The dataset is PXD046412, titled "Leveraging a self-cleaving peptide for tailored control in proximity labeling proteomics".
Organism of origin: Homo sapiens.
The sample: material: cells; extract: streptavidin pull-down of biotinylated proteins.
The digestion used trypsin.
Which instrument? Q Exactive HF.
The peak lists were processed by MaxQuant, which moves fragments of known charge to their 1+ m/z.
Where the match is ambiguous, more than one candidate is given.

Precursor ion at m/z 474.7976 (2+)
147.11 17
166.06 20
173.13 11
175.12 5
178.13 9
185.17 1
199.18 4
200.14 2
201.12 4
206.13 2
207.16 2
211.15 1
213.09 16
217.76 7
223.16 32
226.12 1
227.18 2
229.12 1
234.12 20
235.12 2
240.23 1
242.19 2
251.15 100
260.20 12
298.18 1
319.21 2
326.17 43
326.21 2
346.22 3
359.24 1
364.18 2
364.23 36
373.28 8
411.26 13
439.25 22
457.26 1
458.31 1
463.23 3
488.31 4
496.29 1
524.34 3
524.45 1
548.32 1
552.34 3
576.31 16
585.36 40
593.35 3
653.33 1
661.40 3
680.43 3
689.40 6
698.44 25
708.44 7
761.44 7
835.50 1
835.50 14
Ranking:
  LHIPDIIK	0.99
Modified residues: none
Chemical formula: C45H77N11O11
Calculated monoisotopic mass: 947.5804 Da
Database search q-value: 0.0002
Protein's organism: Homo sapiens
Neutral mass: 947.581 Da
Termini: one end was not made by the enzyme
Residues whose order the peaks leave open: none
Ions assigned:
147.11 17 y1
166.06 20 n/a
173.13 11 n/a
175.12 5 n/a
178.13 9 n/a
185.17 1 n/a
199.18 4 internal-II-CO
200.14 2 n/a
201.12 4 internal-DI-CO
206.13 2 n/a
207.16 2 n/a
211.15 1 internal-IP
213.09 16 internal-PD
217.76 7 n/a
223.16 32 a2
226.12 1 n/a
227.18 2 internal-II
229.12 1 internal-DI
234.12 20 n/a
235.12 2 n/a
240.23 1 n/a
242.19 2 y2-H2O
251.15 100 b2
260.20 12 y2
298.18 1 n/a
319.21 2 n/a
326.17 43 internal-IPD
326.21 2 n/a
346.22 3 b3-H2O
359.24 1 n/a
364.18 2 n/a
364.23 36 b3
373.28 8 y3
411.26 13 n/a
439.25 22 internal-IPDI
457.26 1 n/a
458.31 1 n/a
463.23 3 internal-HIPD
488.31 4 y4
496.29 1 n/a
524.34 3 n/a
524.45 1 n/a
548.32 1 a5
552.34 3 n/a
576.31 16 b5
585.36 40 y5
593.35 3 n/a
653.33 1 n/a
661.40 3 a6
680.43 3 y6-H2O
689.40 6 b6
698.44 25 y6
708.44 7 n/a
761.44 7 n/a
835.50 1 n/a
835.50 14 y7